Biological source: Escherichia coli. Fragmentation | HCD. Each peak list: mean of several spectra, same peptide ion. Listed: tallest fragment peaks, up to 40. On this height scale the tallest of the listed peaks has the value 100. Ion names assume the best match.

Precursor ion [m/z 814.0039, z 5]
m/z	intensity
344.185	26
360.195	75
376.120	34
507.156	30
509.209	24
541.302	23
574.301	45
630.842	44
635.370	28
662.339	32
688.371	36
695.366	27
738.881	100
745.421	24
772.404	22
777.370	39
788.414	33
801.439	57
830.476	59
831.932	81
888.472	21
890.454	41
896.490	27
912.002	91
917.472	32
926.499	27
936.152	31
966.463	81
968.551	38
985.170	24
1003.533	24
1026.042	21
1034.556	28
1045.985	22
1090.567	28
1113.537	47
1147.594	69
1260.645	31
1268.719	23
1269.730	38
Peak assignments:
- y6, 662.339
- y7, 777.370
- y8, 890.454
- y9, 1003.533
- y10, 1090.567
- y11, 1147.594
- y11(2+), 574.301
- y12(2+), 630.842
- y13(2+), 695.366
- y14(2+), 738.881
- y15(2+), 788.414
- y16(2+), 831.932
- y17(2+), 888.472
- y27(3+), 936.152
- y28(3+), 985.170
- b6, 541.302
- b7, 688.371
- b9, 966.463
- b10, 1113.537
- b19(2+), 1045.985
Proposed peptides:
1) SPVGSLFYDFFGPNTMKSDISISVSELGSLLDHSGPHK: fairly high, 90%
PTMs: none | Elemental formula: C183H277N45O58S | Theoretical neutral mass: 4064.9830 Da | Protein: Inducible lysine decarboxylase (cadA, P0A9H3) | Species: Escherichia coli | Order not fixed by the main ion series: S1-L6, Y8-D9, G12-D19, I20-S21, H33-K38